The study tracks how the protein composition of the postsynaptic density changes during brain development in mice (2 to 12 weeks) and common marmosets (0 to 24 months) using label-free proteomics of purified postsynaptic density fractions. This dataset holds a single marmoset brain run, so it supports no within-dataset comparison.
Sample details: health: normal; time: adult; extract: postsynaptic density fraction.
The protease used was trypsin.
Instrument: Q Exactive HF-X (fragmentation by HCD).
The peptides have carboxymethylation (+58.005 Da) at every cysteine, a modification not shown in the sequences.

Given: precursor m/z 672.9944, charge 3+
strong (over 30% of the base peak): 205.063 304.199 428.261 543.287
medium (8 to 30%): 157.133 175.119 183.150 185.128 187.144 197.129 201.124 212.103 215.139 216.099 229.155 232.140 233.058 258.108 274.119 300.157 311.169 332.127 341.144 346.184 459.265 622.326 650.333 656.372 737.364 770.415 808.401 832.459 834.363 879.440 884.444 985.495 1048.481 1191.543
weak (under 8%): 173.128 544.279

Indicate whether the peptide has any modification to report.
Modifications to report: none.

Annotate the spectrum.
175.12 y1+ +R; 232.14 y2+ +G; 428.26 y4+ +PV; 543.29 y5+ +D; 656.37 y6+ +I; 770.42 y7+ +N; 985.50 y9+ +TN; 233.06 b2+ +AC; 205.06 a2+; 258.11 int ADA

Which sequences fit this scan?
* ACADATLSQITNNIDPVGR - 99%

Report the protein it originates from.
Guanine nucleotide-binding protein G(I)/G(S)/G(T) subunit beta-1 (Gnb1, P62874, Mus musculus), residues 24 to 42.

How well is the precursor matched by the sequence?
Computed m/z 672.9933, giving +1.6 ppm error.

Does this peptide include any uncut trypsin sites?
No missed cleavages.